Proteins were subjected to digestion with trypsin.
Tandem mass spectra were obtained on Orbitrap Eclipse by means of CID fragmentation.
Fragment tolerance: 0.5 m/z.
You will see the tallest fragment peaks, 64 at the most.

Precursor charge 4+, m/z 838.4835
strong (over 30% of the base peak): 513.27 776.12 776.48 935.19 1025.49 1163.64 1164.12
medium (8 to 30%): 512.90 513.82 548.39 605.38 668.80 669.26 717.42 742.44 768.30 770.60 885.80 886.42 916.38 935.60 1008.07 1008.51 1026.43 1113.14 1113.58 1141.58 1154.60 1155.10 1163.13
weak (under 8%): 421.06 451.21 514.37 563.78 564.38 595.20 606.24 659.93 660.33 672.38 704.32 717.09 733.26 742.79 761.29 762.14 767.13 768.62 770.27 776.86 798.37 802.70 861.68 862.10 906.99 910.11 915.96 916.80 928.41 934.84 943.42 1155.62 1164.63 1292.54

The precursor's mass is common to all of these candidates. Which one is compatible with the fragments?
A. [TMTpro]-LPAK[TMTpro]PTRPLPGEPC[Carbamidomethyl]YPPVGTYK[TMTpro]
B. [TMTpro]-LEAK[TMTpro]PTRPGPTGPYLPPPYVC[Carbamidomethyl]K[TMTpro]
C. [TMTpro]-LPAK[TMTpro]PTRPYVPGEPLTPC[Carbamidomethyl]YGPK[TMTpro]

Result: C, [TMTpro]-LPAK[TMTpro]PTRPYVPGEPLTPC[Carbamidomethyl]YGPK[TMTpro]. Matches among the b and y ions: 1 for A, 6 for B and 23 for C.

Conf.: 99%
Fragment matches:
mz,ion
451.21,y1
513.27,y6++
548.39,y2
563.78,y7++
605.38,y3
606.24,y3 13C
668.80,y9++
742.44,b15+++
768.30,y4
776.12,b16+++
916.38,b19+++
928.41,y5
1008.07,b13++
1025.49,y6
1026.43,y6 13C
1113.14,b15++
1154.60,b16-H2O++
1164.12,b16++